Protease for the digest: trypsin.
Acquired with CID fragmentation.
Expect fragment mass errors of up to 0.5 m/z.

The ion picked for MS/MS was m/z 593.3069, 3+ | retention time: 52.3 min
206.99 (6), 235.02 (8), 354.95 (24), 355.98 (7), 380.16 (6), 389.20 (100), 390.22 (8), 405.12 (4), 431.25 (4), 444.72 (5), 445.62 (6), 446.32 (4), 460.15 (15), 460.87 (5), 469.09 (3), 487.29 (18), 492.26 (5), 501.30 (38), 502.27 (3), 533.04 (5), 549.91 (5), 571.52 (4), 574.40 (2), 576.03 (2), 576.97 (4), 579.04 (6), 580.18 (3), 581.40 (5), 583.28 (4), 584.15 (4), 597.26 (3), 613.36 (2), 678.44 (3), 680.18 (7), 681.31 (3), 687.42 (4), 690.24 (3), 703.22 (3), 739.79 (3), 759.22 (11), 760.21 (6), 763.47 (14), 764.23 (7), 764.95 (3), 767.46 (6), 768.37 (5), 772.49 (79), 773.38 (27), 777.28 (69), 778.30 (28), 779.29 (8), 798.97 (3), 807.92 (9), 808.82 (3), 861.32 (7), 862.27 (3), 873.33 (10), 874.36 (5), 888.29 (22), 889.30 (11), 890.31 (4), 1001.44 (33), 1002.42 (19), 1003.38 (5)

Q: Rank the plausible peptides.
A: YAGLKPEELPTCESLK (0.99)

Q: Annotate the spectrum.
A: 389.20 y7^2+, 772.49 y14^2+, 777.28 y7, 501.30 b9^2+, 1001.44 b9, 778.30 y7 isotope, 888.29 b8, 1002.42 b9 isotope, 763.47 y14-H2O^2+, 889.30 b8 isotope, 759.22 b7 or y7-H2O, 873.33 y8-NH3, 235.02 b2, 680.18 y6, 445.62 y8^2+, 206.99 a2, 444.72 b8^2+, 874.36 y8-NH3 isotope, 405.12 b4, 687.42 y12^2+, 681.31 y6 isotope